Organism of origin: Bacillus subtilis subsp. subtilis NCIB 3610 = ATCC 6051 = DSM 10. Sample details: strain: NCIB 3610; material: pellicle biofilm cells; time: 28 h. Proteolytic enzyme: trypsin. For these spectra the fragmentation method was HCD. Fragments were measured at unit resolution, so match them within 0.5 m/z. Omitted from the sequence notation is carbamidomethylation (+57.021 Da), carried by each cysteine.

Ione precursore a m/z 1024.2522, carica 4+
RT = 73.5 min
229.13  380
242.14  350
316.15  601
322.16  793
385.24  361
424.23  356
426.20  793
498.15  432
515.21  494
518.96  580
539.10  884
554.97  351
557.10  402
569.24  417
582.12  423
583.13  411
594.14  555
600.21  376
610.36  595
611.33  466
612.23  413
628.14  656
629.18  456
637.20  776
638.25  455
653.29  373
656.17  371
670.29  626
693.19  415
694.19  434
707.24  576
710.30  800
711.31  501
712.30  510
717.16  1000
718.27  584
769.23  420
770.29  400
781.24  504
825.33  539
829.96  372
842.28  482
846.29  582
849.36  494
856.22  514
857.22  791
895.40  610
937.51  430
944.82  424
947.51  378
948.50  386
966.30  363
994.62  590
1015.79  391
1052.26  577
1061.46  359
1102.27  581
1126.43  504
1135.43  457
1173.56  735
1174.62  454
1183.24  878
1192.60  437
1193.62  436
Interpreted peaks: 322.16 (y2 +FR) | 582.12 (y4 +FI) | 653.29 (y5 +A) | 710.30 (y6 +G) | 781.24 (y7 +A) | 895.40 (y8 +N) | 966.30 (y9 +A) | 1126.43 (y10 +C) | 515.21 (b5) | 937.51 (b9)
Rank 1: LSEANIPVIVAMTINESNADEVSDVVEQCANAGAFIFR (90%)
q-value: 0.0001; Protein: Sporulation killing factor maturation protein SkfB (skfB, O31423); Organism: Bacillus subtilis; Neutral mass: 4092.980 Da; Order not fixed by the main ion series: L1-N5, I6-I9, V10-Q28, F35-I36, F37-R38